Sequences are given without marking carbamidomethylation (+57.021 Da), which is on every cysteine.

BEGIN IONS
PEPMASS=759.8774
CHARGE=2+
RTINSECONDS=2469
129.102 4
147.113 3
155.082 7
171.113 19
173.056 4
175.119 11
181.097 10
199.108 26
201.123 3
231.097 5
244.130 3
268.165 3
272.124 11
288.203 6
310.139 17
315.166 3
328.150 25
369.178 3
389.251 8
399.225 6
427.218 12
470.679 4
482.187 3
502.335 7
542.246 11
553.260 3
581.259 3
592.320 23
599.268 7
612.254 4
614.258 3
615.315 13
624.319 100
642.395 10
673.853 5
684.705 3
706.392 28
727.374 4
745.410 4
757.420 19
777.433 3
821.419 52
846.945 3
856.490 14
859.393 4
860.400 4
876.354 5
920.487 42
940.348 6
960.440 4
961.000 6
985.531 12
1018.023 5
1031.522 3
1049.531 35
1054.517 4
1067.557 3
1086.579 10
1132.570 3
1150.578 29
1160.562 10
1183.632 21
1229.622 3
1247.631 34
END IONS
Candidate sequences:
  GDVPTEVDGM[Oxidation]LTLR (99%)
Modified residues: oxidation on M10
Mass error: +0.5 ppm
Intensity explained: 85%
Cleavages seen: 11 of 13
Species: Cupriavidus necator
Measured neutral mass: 1517.740 Da
Fragment assignments: y1 175.119, y2 288.203, y3 389.251, y4 502.335, y6 706.392, y7 821.419, y8 920.487, y9 1049.531, y10 1150.578, y11 1247.631, y11²⁺ 624.319, y12²⁺ 673.853, b2 173.056, b3 272.124, b4 369.178, b6 599.268, y6-CH4SO 642.395, y7-CH4SO 757.420, y8-CH4SO 856.490, y9-CH4SO 985.531, y9-H2O 1031.522, y10-CH4SO 1086.579, y10-H2O 1132.570, y11-CH4SO 1183.632, y11-H2O 1229.622, y11-CH4SO²⁺ 592.320, y11-H2O²⁺ 615.315, b6-H2O 581.259, a3 244.130, int PT-CO 171.113, int PT-H2O 181.097, int PT 199.108, int TE 231.097, int PTE-H2O 310.139, int PTE 328.150, int VPTE 427.218, int PTEVD 542.246

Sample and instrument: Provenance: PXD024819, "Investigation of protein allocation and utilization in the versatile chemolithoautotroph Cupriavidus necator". Taxonomy: Cupriavidus necator H16. The sample: strain: H16 (DSM 428); genome: GCA_000009285.2; material: whole cells; setting: chemostat steady state; medium: minimal medium, ammonium limitation (fructose carbon source); dilution rate: 0.25 per hour. Digestion: trypsin. Spectra were acquired by HCD fragmentation; the instrument was Q Exactive HF.